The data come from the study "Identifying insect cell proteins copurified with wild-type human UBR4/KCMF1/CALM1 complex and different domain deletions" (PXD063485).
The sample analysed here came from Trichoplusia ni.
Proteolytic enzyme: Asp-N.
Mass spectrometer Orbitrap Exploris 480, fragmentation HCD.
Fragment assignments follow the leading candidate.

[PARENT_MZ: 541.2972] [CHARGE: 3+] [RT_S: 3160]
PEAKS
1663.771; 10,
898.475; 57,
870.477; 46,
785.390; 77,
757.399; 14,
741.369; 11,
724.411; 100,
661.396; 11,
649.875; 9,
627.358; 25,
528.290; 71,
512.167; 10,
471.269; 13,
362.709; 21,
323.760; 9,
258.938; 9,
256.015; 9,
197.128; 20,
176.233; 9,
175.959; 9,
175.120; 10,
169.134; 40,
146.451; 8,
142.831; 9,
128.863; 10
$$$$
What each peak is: 175.120 [y1] | 471.269 [y4] | 528.290 [y5] | 627.358 [y6] | 724.411 [y7] | 362.709 [y7++] | 661.396 [y13++] | 785.390 [b9] | 898.475 [b10] | 757.399 [a9] | 870.477 [a10] | 169.134 [int. PV-CO] | 197.128 [int. PV]
Candidate: DGGAGRVTAIPVGPAQR
P(correct): 90%
Other contenders: none close
Elemental formula: C68H116N24O22; Calculated mass: 1620.8696 Da; Precursor error: +0.1 ppm; Explained intensity: 82%; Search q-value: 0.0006; Organism: Trichoplusia ni; Measured neutral mass: 1620.870 Da; Cleavage: one end was not made by the enzyme